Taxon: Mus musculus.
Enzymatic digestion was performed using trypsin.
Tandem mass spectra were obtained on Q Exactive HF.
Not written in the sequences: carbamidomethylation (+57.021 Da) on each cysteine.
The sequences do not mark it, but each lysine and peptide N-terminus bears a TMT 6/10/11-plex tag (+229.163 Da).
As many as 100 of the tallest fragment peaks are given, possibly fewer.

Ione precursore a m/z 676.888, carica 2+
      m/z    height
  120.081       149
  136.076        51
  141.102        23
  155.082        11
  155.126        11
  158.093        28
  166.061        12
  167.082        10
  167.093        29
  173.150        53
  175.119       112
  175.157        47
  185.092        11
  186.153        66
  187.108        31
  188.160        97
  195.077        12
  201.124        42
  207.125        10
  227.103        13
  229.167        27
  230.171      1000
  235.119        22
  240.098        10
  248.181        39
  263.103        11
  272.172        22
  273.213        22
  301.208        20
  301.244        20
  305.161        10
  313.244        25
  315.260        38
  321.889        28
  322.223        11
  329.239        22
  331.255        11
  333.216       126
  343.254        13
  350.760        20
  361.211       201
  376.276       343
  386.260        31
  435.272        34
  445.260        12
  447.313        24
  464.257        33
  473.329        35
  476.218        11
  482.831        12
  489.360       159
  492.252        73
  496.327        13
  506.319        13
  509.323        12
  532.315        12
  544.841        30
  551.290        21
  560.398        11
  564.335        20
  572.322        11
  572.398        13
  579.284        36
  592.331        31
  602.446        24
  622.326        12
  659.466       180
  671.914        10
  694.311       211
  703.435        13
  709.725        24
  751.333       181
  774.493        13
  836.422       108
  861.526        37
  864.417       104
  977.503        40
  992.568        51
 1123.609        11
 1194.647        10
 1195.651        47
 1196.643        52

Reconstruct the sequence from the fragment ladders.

The precursor's neutral mass is 1351.761 Da, given m/z 676.888 and charge 2+.

In the y series, reading runs from the C-terminus and begins at water plus a proton (19.018):
y1 376.276: +357.258 = K(+229.16)
y2 489.360: +113.084 = L/I
y3 602.446: +113.086 = L/I
y4 659.466: +57.020 = G
y5 774.493: +115.027 = maybe D
y6 861.526: +87.033 = S
y7 992.568: +131.042 = M
Remainder from the last y ion to MH+: 360.20 = M with the terminal +229.16

For the b series, read from the N-terminus and start from a proton (1.007):
b1 361.211: +360.204 = M with the terminal +229.16
b2 492.252: +131.041 = M
b3 579.284: +87.032 = S
b4 694.311: +115.027 = maybe D
b5 751.333: +57.022 = G
b6 864.417: +113.084 = L/I
b7 977.503: +113.086 = L/I
From: last b ion; to: whole peptide (MH+ - H2O); difference: 357.26 = K(+229.16)

So far the sequence reads MMS[gap 115.027]GLLK, with masses in place of the unread parts. I and L are not distinguished.

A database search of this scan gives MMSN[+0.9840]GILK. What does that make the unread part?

The gap of 115.027 is N[+0.9840], calculated 115.027.
Total: 1351.761 Da calculated, 1351.761 Da from the precursor.

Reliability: 0.99
Peak identities: 230.171 intact tag, 333.216 a1, 361.211 b1, 376.276 y1, 464.257 a2, 489.360 y2, 492.252 b2, 551.290 a3, 579.284 b3, 602.446 y3, 659.466 y4, 694.311 b4, 751.333 b5, 774.493 y5, 836.422 a6, 861.526 y6, 864.417 b6, 977.503 b7, 992.568 y7